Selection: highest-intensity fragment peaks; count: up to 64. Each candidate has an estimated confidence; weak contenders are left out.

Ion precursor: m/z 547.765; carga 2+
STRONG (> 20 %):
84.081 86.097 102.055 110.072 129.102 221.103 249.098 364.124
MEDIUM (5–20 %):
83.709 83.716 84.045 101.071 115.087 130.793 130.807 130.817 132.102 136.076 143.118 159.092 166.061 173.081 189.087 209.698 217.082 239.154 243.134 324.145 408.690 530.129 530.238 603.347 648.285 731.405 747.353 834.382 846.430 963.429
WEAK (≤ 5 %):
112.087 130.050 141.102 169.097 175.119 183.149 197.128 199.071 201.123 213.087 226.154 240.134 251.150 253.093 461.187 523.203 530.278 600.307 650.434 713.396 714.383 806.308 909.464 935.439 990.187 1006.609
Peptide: [-17.0265]-QHDQRVSEL
Probability: 99%
Next best: nothing close
Backbone bonds with an ion: 7 of 8 | From protein: Centriolin (CNTRL, Q7Z7A1) | Position in protein: 1718-1726 | Species: Homo sapiens | Neutral mass: 1093.515 Da | Stretches of unproven order: Q1-H2
Fragment assignments: a1 (84.045), immonium L/I (86.097), immonium Q (101.071), immonium E (102.055), immonium H (110.072), immonium R-17 (112.087), y1 (132.102), internal-SE-28 (189.087), internal-SE-18 (199.071), internal-SE (217.082), a2 (221.103), y2-18 (243.134), b2 (249.098), internal-HD (253.093), b3 (364.124), b7-18(2+) (408.690), y5 (603.347), b5 (648.285), y6-18 (713.396), y6-17 (714.383), y6 (731.405), b6 (747.353), b7 (834.382), y7 (846.430), a8 (935.439), b8 (963.429)

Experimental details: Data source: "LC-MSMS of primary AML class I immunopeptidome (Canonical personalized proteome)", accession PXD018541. In terms of species, the sample is from Homo sapiens. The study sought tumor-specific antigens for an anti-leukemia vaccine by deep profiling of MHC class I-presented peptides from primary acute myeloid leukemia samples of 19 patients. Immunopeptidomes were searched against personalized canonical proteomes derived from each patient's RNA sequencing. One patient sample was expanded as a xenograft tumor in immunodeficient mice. Which protease was used? None; the peptides were measured undigested. The instrument was Q Exactive HF.